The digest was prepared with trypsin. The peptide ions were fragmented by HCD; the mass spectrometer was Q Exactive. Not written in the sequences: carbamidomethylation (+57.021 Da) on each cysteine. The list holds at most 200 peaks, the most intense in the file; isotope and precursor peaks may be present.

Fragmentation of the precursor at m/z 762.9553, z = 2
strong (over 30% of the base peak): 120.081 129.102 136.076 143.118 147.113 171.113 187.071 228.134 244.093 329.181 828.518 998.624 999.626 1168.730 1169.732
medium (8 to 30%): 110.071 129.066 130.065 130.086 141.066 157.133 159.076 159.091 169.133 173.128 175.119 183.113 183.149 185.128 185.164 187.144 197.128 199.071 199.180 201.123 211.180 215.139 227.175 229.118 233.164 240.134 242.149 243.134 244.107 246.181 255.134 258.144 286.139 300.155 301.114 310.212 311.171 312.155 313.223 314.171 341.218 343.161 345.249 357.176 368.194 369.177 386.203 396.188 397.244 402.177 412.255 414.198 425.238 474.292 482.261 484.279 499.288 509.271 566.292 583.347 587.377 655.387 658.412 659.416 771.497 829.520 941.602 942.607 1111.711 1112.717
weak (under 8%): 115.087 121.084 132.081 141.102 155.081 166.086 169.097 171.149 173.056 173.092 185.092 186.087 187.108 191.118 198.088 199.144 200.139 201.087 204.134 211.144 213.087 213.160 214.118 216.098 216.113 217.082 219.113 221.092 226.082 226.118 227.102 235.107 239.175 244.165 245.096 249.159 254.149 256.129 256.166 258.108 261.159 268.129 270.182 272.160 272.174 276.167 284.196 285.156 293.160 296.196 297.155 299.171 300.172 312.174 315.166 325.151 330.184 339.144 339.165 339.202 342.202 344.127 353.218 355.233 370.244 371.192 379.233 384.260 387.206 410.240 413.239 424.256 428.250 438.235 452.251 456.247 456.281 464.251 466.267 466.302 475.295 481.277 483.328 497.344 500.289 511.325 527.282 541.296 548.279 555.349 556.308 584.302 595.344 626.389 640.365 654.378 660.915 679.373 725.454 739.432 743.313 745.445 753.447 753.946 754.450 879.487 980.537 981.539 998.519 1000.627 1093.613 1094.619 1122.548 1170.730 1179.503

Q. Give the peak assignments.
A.
- y1 +K, 147.113
- y2 +V, 246.181
- y3 +V, 345.249
- y4 +E, 474.292
- y5 +L, 587.377
- y6 +A, 658.412
- y7 +I, 771.497
- y8 +G, 828.518
- y9 +L, 941.602
- y10 +G, 998.624
- y11 +L, 1111.711
- y12 +G, 1168.730
- b2 +AD, 187.071
- b3 +G, 244.093
- b4 +L, 357.176
- b5 +G, 414.198
- b6 +L, 527.282
- b7 +G, 584.302
- y1-H2O, 129.102
- y1-NH3, 130.086
- y4-H2O, 456.281
- y14-H2O^2, 660.915
- b3-H2O, 226.082
- b4-H2O, 339.165
- b5-H2O, 396.188
- b6-H2O, 509.271
- b7-H2O, 566.292
- b8-H2O, 679.373
- a2, 159.076
- a3, 216.098
- a4, 329.181
- a5, 386.203
- a6, 499.288
- a7, 556.308
- GLG internal, 228.134
- GIA internal, 242.149
- LGL internal, 284.196
- DGL internal, 286.139
- ALE internal, 314.171
- GLGL internal, 341.218
- LEV internal, 342.202
- DGLG internal, 343.161
- LGIA internal, 355.233
- ALEV internal, 413.239
- b3 M+1, 245.096
- a4 M+1, 330.184
- a5 M+1, 387.206
- y4 M+1, 475.295
- a6 M+1, 500.289
- y6 M+1, 659.416
- y8 M+1, 829.520
- y9 M+1, 942.607
- y10 M+1, 999.626
- y10 M+2, 1000.627
- y11 M+1, 1112.717
- y12 M+1, 1169.732
- y12 M+2, 1170.730

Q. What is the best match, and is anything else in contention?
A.
1. ADGLGLGLGIALEVVK (confident)